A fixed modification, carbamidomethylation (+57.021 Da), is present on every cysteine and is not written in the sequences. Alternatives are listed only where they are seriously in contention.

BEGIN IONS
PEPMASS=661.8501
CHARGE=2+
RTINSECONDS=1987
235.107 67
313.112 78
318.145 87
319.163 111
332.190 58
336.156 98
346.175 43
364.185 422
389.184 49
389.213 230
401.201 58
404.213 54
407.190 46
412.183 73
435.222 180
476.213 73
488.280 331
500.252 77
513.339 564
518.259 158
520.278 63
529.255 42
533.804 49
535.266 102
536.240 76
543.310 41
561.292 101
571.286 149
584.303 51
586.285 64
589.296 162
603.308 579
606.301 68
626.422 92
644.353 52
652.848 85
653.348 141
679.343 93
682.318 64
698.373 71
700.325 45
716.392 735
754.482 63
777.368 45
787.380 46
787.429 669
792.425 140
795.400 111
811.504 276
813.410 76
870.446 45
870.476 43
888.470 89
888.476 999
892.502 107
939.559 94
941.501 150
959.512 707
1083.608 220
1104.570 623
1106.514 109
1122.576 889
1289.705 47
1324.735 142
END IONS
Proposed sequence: SIYATALDVGQGK
Probability: 99%
Molecular formula: C58H95N15O20; Calculated monoisotopic mass: 1321.6878 Da; Matched intensity: 65%; Cleavages seen: 9 of 12; From protein: Acylamino-acid-releasing enzyme (CCNA_02065, A0A0H3C9P9); Protein's organism: Caulobacter vibrioides; Neutral mass: 1321.686 Da
Peak annotations: 332.190 [y3], 389.213 [y4], 488.280 [y5], 603.308 [y6], 716.392 [y7], 787.429 [y8], 888.476 [y9], 959.512 [y10], 1122.576 [y11], 364.185 [b3], 435.222 [b4], 586.285 [y6-NH3], 941.501 [y10-H2O], 1104.570 [y11-H2O], 346.175 [b3-H2O], 518.259 [b5-H2O], 589.296 [b6-H2O], 652.848 [parent-H2O(2+)], 235.107 [YA internal], 318.145 [YAT-H2O internal], 336.156 [YAT internal], 401.201 [TALD internal], 407.190 [YATA internal]

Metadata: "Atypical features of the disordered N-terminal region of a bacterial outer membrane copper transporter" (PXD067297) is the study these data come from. The sample comes from Caulobacter vibrioides NA1000. The sample: strain: NA1000; medium: PYE. Proteins were subjected to digestion with trypsin. Acquired on timsTOF Pro.